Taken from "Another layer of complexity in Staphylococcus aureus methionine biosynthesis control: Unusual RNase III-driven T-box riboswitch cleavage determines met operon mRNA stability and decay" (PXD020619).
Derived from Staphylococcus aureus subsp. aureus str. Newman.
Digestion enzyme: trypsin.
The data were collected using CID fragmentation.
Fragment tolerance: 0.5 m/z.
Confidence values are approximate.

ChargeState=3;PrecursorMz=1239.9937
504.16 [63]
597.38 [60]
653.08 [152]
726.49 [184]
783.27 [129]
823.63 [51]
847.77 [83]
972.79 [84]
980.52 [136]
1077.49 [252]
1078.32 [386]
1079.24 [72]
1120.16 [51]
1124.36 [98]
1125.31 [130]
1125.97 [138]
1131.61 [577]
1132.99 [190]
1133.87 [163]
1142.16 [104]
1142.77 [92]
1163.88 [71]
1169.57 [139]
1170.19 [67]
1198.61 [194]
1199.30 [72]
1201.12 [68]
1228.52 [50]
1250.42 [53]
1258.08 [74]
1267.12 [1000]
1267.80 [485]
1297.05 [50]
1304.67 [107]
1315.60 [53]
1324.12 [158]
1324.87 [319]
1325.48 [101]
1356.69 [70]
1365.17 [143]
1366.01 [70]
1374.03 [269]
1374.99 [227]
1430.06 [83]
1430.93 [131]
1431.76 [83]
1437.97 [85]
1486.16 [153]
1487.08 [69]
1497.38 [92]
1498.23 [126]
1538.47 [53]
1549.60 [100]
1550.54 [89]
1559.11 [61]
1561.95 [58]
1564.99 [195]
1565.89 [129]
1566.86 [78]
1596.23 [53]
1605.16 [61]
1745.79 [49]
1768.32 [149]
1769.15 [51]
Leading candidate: LVDFQQQIVDHIQPVK[+8.0142]QEFIPAER[+10.0083]DEALVER[+10.0083]
Chance of being right: 90%
PTMs: a heavy SILAC label on K16, a heavy SILAC label on R24 and a heavy SILAC label on R31
Elemental formula: C147[13C]18H261N35[15N]10O51
Calculated mass: 3716.9520 Da
Precursor error: +1.9 ppm
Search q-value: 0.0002
Protein's organism: Staphylococcus aureus
Marked peaks:
1267.12  y21++
1374.03  y23++
1077.49  y18++ or b18++
1564.99  y13 or b13
1198.61  y20++
1132.99  y19-H2O++
726.49  y6
653.08  y11++
1169.57  y29+++ or b10-NH3
783.27  b13++ or y13++
1304.67  y11
1549.60  y26-H2O++
972.79  b8
847.77  y14++
1356.69  b23++
597.38  y5
823.63  y7-H2O